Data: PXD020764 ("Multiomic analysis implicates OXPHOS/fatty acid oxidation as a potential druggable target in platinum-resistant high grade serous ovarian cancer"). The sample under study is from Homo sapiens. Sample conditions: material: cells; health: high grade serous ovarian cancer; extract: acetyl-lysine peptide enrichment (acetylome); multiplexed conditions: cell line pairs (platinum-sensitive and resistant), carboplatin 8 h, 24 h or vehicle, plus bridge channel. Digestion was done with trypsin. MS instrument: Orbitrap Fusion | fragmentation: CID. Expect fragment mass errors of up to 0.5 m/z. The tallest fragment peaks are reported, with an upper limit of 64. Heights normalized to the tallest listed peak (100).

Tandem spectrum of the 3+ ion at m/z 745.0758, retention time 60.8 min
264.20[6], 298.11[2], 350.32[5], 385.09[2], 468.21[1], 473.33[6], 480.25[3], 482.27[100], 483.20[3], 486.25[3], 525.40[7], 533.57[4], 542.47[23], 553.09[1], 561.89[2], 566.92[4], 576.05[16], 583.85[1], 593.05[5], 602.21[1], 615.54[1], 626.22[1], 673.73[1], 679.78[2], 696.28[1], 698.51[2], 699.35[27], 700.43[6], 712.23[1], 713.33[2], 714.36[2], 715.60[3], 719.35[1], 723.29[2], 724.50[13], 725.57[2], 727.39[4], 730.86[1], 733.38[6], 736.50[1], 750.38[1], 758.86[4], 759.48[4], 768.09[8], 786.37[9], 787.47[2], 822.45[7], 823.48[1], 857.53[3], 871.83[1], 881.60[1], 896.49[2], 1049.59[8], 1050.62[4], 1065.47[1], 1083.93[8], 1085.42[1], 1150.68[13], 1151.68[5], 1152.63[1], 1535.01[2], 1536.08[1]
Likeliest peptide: (+229.16)-TSSAFVGK(+42.01)TPEASPEPK(+229.16), probability 99%
PTMs: a TMT 6/10/11-plex tag on the N-terminus, acetylation on K8 and a TMT 6/10/11-plex tag on K17
Calculated monoisotopic mass: 2232.2044 Da
Mass error: +0.5 ppm
Explained intensity: 52%
Bonds covered: 8 of 16
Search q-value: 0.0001
Source protein: 26S proteasome non-ATPase regulatory subunit 1 (PSMD1, Q99460)
Species: Homo sapiens
Observed mass: 2232.206 Da
Fragment annotation:
264.20[6] <unassigned>, 298.11[2] <unassigned>, 350.32[5] <y4 2+>, 385.09[2] <unassigned>, 468.21[1] <unassigned>, 473.33[6] <y2>, 480.25[3] <unassigned>, 482.27[100] <unassigned>, 483.20[3] <unassigned>, 486.25[3] <unassigned>, 525.40[7] <b8 2+>, 533.57[4] <unassigned>, 542.47[23] <y8 2+>, 553.09[1] <unassigned>, 561.89[2] <unassigned>, 566.92[4] <b9-H2O 2+>, 576.05[16] <b9 2+>, 583.85[1] <unassigned>, 593.05[5] <y9 2+>, 602.21[1] <unassigned>, 615.54[1] <unassigned>, 626.22[1] <unassigned>, 673.73[1] <unassigned>, 679.78[2] <unassigned>, 696.28[1] <unassigned>, 698.51[2] <unassigned>, 699.35[27] <y4>, 700.43[6] <y4 iso1>, 712.23[1] <unassigned>, 713.33[2] <unassigned>, 714.36[2] <unassigned>, 715.60[3] <b12-H2O 2+>, 719.35[1] <unassigned>, 723.29[2] <b5>, 724.50[13] <b12 2+>, 725.57[2] <unassigned>, 727.39[4] <unassigned>, 730.86[1] <unassigned>, 733.38[6] <unassigned>, 736.50[1] <unassigned>, 750.38[1] <unassigned>, 758.86[4] <b13-H2O 2+>, 759.48[4] <unassigned>, 768.09[8] <b13 2+>, 786.37[9] <y5>, 787.47[2] <y5 iso1>, 822.45[7] <b6>, 823.48[1] <b6 iso1>, 857.53[3] <y6>, 871.83[1] <unassigned>, 881.60[1] <unassigned>, 896.49[2] <unassigned>, 1049.59[8] <b8>, 1050.62[4] <b8 iso1>, 1065.47[1] <unassigned>, 1083.93[8] <y8>, 1085.42[1] <unassigned>, 1150.68[13] <b9>, 1151.68[5] <b9 iso1>, 1152.63[1] <unassigned>, 1535.01[2] <unassigned>, 1536.08[1] <unassigned>